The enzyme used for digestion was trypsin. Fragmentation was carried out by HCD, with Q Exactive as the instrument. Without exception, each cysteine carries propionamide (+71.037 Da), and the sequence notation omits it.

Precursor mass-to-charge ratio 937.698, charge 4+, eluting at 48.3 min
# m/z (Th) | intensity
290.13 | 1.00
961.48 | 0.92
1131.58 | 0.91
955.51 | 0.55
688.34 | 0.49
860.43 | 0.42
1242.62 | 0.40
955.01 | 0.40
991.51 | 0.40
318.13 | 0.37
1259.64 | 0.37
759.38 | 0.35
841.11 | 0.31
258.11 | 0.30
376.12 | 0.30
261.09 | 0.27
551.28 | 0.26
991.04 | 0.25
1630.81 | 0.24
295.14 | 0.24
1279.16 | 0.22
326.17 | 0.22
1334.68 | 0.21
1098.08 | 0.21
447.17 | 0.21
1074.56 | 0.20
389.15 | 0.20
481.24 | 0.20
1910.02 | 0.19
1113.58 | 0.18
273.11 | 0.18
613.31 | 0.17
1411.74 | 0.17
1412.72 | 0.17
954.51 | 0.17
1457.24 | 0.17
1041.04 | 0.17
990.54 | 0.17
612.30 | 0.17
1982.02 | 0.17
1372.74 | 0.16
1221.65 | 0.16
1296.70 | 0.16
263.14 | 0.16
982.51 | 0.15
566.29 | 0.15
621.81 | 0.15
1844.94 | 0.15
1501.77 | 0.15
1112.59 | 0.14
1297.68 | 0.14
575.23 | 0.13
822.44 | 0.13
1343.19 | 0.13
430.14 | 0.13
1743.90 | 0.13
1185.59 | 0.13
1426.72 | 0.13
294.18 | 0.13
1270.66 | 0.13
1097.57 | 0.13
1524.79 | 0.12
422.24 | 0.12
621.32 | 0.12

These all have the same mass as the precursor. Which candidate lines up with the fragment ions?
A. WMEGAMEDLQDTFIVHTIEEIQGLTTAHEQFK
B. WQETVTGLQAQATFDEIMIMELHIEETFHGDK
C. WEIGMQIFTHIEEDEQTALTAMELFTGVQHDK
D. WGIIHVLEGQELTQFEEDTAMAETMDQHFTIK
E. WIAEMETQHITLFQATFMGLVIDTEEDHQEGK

A, namely WMEGAMEDLQDTFIVHTIEEIQGLTTAHEQFK.

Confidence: very strong
Ions assigned: a2 at 290.13 | y8 at 961.48 | y10 at 1131.58 | y5 at 688.34 | y7 at 860.43 | y11-NH3 at 1242.62 | y17++ at 991.51 | b2 at 318.13 | y11 at 1259.64 | y6 at 759.38 | int(EQ) at 258.11 | int(MED) at 376.12 | int(ME) at 261.09 | y4 at 551.28 | y14 at 1630.81 | y22++ at 1279.16 | y23-NH3++ at 1334.68 | y19++ 13C at 1098.08 | b3 at 447.17 | y9 at 1074.56 | int(MEGA) at 389.15 | y8++ at 481.24 | y10-H2O at 1113.58 | y25++ at 1457.24 | y18++ at 1041.04 | y17 at 1982.02 | y12 at 1372.74 | y21++ at 1221.65 | y17-H2O++ at 982.51 | y10++ at 566.29 | y11-NH3++ at 621.81 | y16 at 1844.94 | y13 at 1501.77 | b5 at 575.23 | y23++ at 1343.19 | y15 at 1743.90 | y2 at 294.18 | y22-NH3++ at 1270.66 | y19++ at 1097.57 | y3 at 422.24 | y11-H2O++ at 621.32